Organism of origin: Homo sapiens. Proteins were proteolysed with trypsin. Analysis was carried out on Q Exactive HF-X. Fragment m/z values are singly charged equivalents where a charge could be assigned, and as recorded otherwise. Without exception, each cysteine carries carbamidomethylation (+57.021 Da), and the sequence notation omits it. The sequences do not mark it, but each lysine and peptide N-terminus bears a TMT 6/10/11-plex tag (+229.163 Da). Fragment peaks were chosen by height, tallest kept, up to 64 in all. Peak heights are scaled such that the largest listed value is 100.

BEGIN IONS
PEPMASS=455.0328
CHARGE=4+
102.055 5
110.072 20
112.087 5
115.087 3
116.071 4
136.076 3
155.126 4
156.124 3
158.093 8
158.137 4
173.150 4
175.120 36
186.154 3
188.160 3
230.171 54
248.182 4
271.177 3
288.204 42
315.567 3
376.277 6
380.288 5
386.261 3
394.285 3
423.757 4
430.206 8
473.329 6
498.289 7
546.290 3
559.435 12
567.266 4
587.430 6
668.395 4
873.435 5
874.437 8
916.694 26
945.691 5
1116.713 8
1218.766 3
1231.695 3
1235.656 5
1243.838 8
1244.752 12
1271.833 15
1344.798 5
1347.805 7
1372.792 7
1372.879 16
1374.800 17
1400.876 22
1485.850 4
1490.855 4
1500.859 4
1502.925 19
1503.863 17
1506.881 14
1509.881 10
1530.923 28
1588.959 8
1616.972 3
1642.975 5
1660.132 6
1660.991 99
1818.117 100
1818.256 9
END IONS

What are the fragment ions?
  102.055 Imm-E
  112.087 Imm-R-NH3
  158.093 y(1)-NH3
  175.120 y(1)
  230.171 tag ion
  271.177 y(2)-NH3
  288.204 y(2)
  315.567 b(2)+++
  546.290 y(4)
  559.435 a(1)
  587.430 b(1)
  873.435 y(7)
  916.694 a(2)
  1243.838 a(5)
  1271.833 b(5)
  1372.879 a(6)
  1400.876 b(6)

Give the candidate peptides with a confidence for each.
KKPTEEEIR
Confidence: very high, 99%
Could also be: n/a

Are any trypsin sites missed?
The count is 1, after K1.